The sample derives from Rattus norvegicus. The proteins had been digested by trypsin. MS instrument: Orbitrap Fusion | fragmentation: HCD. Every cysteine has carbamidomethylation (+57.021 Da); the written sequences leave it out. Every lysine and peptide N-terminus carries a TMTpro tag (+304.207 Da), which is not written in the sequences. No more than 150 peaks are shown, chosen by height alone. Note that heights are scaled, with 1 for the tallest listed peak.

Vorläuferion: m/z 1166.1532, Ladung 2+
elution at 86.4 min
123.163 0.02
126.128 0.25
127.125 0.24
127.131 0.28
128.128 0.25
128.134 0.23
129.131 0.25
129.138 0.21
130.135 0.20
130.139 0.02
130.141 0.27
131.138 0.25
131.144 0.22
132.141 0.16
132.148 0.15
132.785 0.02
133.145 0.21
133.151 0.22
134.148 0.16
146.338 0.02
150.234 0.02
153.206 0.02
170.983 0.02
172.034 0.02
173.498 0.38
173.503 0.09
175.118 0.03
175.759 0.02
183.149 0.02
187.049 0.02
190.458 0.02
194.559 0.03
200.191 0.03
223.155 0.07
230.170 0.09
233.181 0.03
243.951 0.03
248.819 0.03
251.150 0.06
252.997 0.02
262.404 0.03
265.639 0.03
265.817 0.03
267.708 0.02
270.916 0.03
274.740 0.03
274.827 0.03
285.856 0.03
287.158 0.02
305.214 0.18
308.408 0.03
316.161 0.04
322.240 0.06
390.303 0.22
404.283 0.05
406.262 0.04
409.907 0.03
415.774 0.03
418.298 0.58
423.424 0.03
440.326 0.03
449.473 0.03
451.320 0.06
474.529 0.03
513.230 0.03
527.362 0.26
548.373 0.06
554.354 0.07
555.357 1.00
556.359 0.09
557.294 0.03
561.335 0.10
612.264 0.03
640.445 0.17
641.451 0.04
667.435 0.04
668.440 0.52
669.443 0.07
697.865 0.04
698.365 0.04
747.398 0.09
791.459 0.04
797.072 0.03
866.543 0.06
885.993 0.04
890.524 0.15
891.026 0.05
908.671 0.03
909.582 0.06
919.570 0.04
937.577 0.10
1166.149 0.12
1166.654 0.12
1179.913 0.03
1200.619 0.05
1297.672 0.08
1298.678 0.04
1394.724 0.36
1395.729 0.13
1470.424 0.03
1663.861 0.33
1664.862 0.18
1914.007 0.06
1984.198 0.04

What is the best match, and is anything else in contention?
LHLPTAPPPLNEGESLVSR (99%)

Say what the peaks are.
ion	m/z
b2	555.357
b1	418.298
b3	668.440
y13	1394.724
y16	1663.861
reporter ion	127.131
reporter ion	130.141
a2	527.362
reporter ion	131.138
reporter ion	126.128
reporter ion	128.128
reporter ion	129.131
reporter ion	127.125
reporter ion	128.134
reporter ion	133.151
a1	390.303
reporter ion	131.144
reporter ion	129.138
reporter ion	133.145
reporter ion	130.135
y16+i	1664.862
tag ion	305.214
a3	640.445
reporter ion	134.148
reporter ion	132.141
reporter ion	132.148
y13+i	1395.729
precursor²⁺	1166.149
precursor²⁺+i	1166.654
b6	937.577
y5	561.335
y7	747.398
b2+i	556.359
y12	1297.672
int. HL-CO	223.155
b3+i	669.443
b5	866.543
int. HL	251.150
a6	909.582
y18	1914.007
y11	1200.619
a3+i	641.451
y13²⁺+i	698.365
b6-H2O	919.570
y13²⁺	697.865
y12+i	1298.678
b14²⁺	885.993
y1	175.118
reporter ion	130.139